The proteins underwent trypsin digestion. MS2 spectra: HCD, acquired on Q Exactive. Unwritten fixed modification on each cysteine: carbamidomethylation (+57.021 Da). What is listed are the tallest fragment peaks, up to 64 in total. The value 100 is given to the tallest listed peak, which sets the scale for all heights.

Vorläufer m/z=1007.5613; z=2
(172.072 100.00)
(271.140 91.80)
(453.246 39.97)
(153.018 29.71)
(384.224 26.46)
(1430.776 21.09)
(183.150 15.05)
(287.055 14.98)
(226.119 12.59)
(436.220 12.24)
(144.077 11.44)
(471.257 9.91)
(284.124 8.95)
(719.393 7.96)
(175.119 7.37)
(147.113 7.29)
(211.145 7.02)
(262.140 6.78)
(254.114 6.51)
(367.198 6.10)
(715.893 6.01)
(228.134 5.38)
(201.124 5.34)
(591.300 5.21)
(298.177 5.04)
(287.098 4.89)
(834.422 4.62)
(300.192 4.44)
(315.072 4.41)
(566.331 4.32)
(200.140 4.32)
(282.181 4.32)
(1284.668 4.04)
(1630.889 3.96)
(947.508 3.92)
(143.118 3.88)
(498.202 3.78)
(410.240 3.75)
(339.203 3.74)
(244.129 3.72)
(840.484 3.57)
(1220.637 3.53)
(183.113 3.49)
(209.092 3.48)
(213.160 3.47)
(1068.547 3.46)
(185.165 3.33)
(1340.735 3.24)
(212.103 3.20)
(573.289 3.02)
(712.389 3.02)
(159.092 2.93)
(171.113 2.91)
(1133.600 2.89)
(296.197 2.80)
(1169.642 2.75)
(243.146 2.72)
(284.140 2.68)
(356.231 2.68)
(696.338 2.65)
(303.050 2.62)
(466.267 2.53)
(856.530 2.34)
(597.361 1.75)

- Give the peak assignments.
  147.113,y1
262.140,y2
591.300,y5
719.393,y6
834.422,y7
947.508,y8
1133.600,y10
1220.637,y11
1430.776,y13
715.893,y13²⁺
1630.889,y15
172.072,b1
271.140,b2
384.224,b3
471.257,b4
244.129,y2-H2O
573.289,y5-H2O
254.114,b2-NH3
367.198,b3-NH3
453.246,b4-H2O
566.331,b5-H2O
144.077,a1
243.146,a2
356.231,a3
183.113,int(LS-H2O)
183.150,int(LP-CO)
185.165,int(VL-CO)
201.124,int(LS)
211.145,int(LP)
213.160,int(VL)
282.181,int(VLS-H2O)
298.177,int(SLP)
300.192,int(VLS)
597.361,int(PLSSVL)

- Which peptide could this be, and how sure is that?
  (carb)-QVLSLPLSSVLDKSEIDK (high, 90%)